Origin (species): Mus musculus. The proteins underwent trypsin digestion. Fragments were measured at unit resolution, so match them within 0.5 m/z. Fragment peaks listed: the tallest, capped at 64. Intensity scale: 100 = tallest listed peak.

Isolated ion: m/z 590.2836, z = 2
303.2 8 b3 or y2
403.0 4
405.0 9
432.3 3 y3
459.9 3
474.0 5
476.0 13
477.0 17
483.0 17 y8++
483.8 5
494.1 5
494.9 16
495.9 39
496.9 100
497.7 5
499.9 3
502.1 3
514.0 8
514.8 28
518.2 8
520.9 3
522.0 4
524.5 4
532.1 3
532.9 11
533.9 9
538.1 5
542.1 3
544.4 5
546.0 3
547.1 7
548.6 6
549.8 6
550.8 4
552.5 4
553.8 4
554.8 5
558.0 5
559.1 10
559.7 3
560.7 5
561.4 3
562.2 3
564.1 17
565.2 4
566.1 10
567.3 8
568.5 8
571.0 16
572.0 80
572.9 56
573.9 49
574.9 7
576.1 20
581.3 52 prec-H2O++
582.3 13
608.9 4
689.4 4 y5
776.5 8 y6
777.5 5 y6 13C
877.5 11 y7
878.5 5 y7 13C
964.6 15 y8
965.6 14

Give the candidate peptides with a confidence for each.
SQSTSEQEKR
Confidence in the match: 0.99

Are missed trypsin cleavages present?
Uncut after K9; total 1.

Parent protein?
Breakpoint cluster region protein (Bcr, Q6PAJ1), residues 301 to 310.

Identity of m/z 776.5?
The peak at m/z 776.5 belongs to y6, i.e. the last 6 residues (SEQEKR), charge 1+.